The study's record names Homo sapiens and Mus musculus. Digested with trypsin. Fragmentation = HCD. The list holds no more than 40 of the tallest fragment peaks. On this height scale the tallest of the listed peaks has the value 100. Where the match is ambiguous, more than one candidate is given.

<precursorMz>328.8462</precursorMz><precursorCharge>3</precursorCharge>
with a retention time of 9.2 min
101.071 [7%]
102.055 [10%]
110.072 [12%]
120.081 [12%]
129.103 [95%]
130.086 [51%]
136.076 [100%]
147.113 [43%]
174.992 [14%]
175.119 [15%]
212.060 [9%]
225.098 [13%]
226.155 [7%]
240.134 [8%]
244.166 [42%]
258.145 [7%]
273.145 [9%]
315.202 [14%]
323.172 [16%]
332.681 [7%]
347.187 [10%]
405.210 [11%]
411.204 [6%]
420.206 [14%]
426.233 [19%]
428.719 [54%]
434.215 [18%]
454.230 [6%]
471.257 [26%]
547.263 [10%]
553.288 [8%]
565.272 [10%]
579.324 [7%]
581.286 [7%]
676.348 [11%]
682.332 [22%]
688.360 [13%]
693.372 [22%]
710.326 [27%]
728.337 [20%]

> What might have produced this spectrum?
KYNRFEK, confident

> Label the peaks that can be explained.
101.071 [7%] [?]
102.055 [10%] [imm(E)]
110.072 [12%] [?]
120.081 [12%] [imm(F)]
129.103 [95%] [y1-H2O]
130.086 [51%] [y1-NH3]
136.076 [100%] [imm(Y)]
147.113 [43%] [y1]
174.992 [14%] [?]
175.119 [15%] [?]
212.060 [9%] [?]
225.098 [13%] [?]
226.155 [7%] [?]
240.134 [8%] [?]
244.166 [42%] [?]
258.145 [7%] [y2-H2O]
273.145 [9%] [b4-NH3++]
315.202 [14%] [?]
323.172 [16%] [precursor-NH3+++]
332.681 [7%] [?]
347.187 [10%] [y5++]
405.210 [11%] [y3-H2O]
411.204 [6%] [b6-NH3++]
420.206 [14%] [y6-NH3++]
426.233 [19%] [?]
428.719 [54%] [y6++]
434.215 [18%] [internal-YNR]
454.230 [6%] [?]
471.257 [26%] [?]
547.263 [10%] [internal-NRFE]
553.288 [8%] [?]
565.272 [10%] [?]
579.324 [7%] [y4]
581.286 [7%] [internal-YNRF]
676.348 [11%] [y5-NH3]
682.332 [22%] [?]
688.360 [13%] [?]
693.372 [22%] [y5]
710.326 [27%] [?]
728.337 [20%] [?]